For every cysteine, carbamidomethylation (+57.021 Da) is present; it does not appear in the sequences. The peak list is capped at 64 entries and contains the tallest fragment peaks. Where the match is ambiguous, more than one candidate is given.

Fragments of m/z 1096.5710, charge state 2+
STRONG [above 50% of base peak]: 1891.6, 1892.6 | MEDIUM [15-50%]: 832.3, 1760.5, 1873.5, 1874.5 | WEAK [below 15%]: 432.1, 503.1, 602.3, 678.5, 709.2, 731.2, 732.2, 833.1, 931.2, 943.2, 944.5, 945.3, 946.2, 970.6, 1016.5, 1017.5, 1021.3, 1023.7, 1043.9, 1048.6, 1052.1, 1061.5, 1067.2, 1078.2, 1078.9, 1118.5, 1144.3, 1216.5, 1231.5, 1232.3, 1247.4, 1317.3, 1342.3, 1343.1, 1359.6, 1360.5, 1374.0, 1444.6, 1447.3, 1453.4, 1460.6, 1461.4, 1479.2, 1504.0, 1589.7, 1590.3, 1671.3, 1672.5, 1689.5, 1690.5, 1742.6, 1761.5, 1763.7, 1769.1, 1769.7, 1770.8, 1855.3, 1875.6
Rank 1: LQTFLETQSQALTEVAMPGK
Estimated probability: 99%
Close rivals: none found
Mods: none; Chemical formula: C96H158N24O32S; Mass error: +3.6 ppm; Matched intensity: 64%; Protein: Dystonin (Dst, Q91ZU6); Position in protein: 4209-4228; Residues whose order the peaks leave open: L1-L5, P18-K20
Fragment annotation:
432.1,y4
503.1,y5
602.3,y6
731.2,y7
832.3,y8
943.2,b8-H2O
945.3,y9
946.2,y9+i
1016.5,y10
1017.5,y10+i
1144.3,y11
1231.5,y12
1232.3,y12+i
1247.4,b11
1342.3,b12-H2O or y13-NH3
1359.6,y13
1444.6,b13-NH3
1460.6,y14
1461.4,y14+i
1589.7,y15
1689.5,b15
1690.5,b15+i
1742.6,b16-H2O
1760.5,b16
1761.5,b16+i
1891.6,b17
1892.6,b17+i

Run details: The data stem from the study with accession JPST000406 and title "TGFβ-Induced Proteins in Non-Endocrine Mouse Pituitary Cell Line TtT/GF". organism=Mus musculus. Recorded for this sample: strain: TtT/GF; material: cultured cells; silac mix: vehicle (light) and SB431542 TGFβ receptor I inhibitor (heavy); fraction: fraction 4. Enzymatic digestion was performed using trypsin. The experiment used LTQ Orbitrap as its mass spectrometer. The fragment scans are low resolution (about ±0.5 m/z).